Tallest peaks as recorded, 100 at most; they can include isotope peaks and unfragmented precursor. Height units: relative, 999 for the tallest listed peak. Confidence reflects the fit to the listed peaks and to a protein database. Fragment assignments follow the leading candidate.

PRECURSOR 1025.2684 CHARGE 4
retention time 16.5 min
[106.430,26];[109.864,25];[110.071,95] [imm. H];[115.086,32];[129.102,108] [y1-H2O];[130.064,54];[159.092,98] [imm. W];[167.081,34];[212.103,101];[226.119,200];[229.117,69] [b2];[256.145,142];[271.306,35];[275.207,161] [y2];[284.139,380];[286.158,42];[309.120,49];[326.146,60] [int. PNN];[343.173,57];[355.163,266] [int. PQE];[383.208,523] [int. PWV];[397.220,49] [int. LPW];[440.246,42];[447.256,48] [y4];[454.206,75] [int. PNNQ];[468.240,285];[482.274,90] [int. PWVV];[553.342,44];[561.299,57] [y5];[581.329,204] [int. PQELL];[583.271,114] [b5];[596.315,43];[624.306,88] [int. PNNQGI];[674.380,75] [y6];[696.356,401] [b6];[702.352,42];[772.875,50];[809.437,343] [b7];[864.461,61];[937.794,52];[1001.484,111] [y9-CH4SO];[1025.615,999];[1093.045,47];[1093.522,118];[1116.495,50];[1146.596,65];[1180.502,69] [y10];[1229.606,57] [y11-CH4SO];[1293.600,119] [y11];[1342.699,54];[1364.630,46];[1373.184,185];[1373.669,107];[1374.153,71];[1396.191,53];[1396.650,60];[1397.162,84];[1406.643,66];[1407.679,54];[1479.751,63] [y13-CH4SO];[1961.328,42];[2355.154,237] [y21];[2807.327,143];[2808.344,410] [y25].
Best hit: LDPQELLPWVVPNNQGIAQEEALHLIDEM[Oxidation]DLNGDKK [high, 90%]
Formula: C180H285N47O60S
Mass error: +0.7 ppm
Bond coverage: 12 of 35
Order not shown by the fragments: L1-D2, P3-E5, P8-V11, P12-Q15, G16-L25, D27-D30, G33-D34

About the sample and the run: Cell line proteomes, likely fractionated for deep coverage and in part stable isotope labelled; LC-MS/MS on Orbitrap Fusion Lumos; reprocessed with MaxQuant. Digestion of the proteins employed trypsin. The instrument was Orbitrap Fusion Lumos.